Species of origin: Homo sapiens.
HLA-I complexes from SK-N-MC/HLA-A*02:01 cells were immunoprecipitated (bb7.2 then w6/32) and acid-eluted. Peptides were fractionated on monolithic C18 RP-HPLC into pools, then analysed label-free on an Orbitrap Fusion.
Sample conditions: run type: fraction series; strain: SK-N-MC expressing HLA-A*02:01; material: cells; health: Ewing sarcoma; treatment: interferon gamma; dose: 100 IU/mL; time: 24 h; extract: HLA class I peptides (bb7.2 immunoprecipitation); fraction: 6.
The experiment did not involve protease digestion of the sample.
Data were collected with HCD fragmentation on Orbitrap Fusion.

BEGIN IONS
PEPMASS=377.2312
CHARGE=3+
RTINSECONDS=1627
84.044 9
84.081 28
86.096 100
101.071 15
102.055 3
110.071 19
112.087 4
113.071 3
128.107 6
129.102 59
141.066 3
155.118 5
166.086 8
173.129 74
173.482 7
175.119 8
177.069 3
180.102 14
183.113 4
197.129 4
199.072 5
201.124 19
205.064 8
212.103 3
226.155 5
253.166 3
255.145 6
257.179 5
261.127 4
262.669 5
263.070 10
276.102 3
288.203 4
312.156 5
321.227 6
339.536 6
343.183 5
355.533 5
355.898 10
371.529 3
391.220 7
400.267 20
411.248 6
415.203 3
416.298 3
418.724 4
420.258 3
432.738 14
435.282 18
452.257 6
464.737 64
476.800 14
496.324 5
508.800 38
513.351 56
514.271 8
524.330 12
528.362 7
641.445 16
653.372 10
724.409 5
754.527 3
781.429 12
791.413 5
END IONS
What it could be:
1. IM(+15.99)DIKPKRI, secure
Calculated monoisotopic mass: 1128.6689 Da
Precursor error: +2.5 ppm
Explained intensity: 39%
Backbone bonds with an ion: 7 of 8
Organism: Homo sapiens
Neutral mass: 1128.672 Da
Fragment annotation: immonium K-NH3 at 84.081; immonium L/I at 86.096; immonium R-NH3 at 112.087; b2-CH4SO at 197.129; y4++ at 257.179; b2 at 261.127; y2 at 288.203; b3-CH4SO at 312.156; y5++ at 321.227; y8+++ at 339.536; prec-CH4SO+++ at 355.898; y3 at 416.298; y7++ at 435.282; y8-CH4SO++ at 476.800; y4-NH3 at 496.324; y8++ at 508.800; y4 at 513.351; y5 at 641.445; y6 at 754.527
Likely also present: TVM(+15.99)GAELRHV, 3+, precursor 376.87. Ions: b2 at 201.124; y2 at 255.145; y3 at 411.248; y4 at 524.330; y5 at 653.372; y6 at 724.409; y7 at 781.429